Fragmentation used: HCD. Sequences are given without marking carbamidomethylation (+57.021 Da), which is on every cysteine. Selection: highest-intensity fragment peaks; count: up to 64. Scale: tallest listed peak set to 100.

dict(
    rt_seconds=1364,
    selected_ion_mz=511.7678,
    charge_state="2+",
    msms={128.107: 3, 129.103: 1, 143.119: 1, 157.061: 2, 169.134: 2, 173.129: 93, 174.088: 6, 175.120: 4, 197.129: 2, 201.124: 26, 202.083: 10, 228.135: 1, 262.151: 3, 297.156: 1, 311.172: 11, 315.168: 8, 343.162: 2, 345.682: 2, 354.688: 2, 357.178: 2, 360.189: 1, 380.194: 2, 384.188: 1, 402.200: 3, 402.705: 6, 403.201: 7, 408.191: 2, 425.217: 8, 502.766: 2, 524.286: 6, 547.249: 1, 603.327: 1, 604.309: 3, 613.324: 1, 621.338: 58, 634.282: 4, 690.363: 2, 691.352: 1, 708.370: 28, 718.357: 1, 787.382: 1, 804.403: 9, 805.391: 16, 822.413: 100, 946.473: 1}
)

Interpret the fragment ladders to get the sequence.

The precursor is at m/z 511.7678, its charge is 2+, and its neutral mass is 1021.521 Da.

Series: y; read from: C-terminus; start: water plus a proton (19.018):
y1 175.120: +156.102 = R
y2 262.151: +87.031 = S
y3 425.217: +163.066 = Y
y4 524.286: +99.069 = V
y5 621.338: +97.052 = P
y6 708.370: +87.032 = S
y7 822.413: +114.043 = N
Last y ion to whole peptide (MH+): 200.12 = possibly L/I + S, or T + V (order not shown)

b series (read from the N-terminus; start 1.007, a proton):
b2 201.124: +200.117 = possibly L/I + S, or T + V (order not shown)
b3 315.168: +114.044 = N
b4 402.200: +87.032 = S

Combined: <gap 200.117>NSPVYSR. These steps give only the mass of each gap.

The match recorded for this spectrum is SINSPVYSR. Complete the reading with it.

200.117 Da is SI, whose residues add up to 200.116.
Calculated mass 1021.519 Da; observed 1021.521 Da.

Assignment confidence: near certain
Peak identities: PV-CO internal = 169.13, a2 = 173.13, NS-CO internal = 174.09, y1 = 175.12, PV internal = 197.13, b2 = 201.12, NS internal = 202.08, IN internal = 228.14, y2 = 262.15, b3-H2O = 297.16, y5++ = 311.17, b3 = 315.17, y6-H2O++ = 345.68, y6++ = 354.69, b4-H2O = 384.19, b4 = 402.20, y7-H2O++ = 402.71, y7-NH3++ = 403.20, y3-NH3 = 408.19, y3 = 425.22, p-H2O++ = 502.77, y4 = 524.29, y5-H2O = 603.33, y5-NH3 = 604.31, y5 = 621.34, y6-H2O = 690.36, y6 = 708.37, y7-H2O = 804.40, y7-NH3 = 805.39, y7 = 822.41